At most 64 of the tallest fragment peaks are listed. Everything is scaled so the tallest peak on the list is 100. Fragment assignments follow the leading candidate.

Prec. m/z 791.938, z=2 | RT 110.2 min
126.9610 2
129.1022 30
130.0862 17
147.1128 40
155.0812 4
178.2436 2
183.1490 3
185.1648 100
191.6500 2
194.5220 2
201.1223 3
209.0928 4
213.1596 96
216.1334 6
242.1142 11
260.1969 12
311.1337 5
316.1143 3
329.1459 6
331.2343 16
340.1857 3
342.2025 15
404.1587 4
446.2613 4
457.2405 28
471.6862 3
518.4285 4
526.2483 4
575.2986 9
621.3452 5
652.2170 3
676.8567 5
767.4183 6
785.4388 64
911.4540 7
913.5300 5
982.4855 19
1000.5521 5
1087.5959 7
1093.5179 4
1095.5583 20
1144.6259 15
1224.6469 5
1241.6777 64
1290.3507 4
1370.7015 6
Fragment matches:
147.1128,y1
260.1969,y2
331.2343,y3
446.2613,y4
575.2986,y5
785.4388,y7
913.5300,y8
1000.5521,y9
1087.5959,y10
1144.6259,y11
1241.6777,y12
621.3452,y12++
1370.7015,y13
213.1596,b2
342.2025,b3
129.1022,y1-H2O
130.0862,y1-NH3
767.4183,y7-H2O
1224.6469,y12-NH3
676.8567,y13-H2O++
185.1648,a2
155.0812,PG internal
216.1334,SK internal
242.1142,PGS internal
316.1143,EDA internal
329.1459,PGSS internal
340.1857,PIE internal
457.2405,PGSSK internal
526.2483,PIEDA internal
Sequences that fit:
1. LVEPGSSKPIEDALK (prob. 50%)
2. LVEPGSSKPIEDAIK (prob. 50%)
I/L variants: identical fragment masses.
Observed mass: 1581.861 Da

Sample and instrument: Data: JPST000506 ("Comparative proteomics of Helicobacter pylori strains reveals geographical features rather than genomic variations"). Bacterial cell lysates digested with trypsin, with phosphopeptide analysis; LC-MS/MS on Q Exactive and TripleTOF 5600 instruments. Experimental condition: organism: Helicobacter pylori. Protein digestion was performed with trypsin.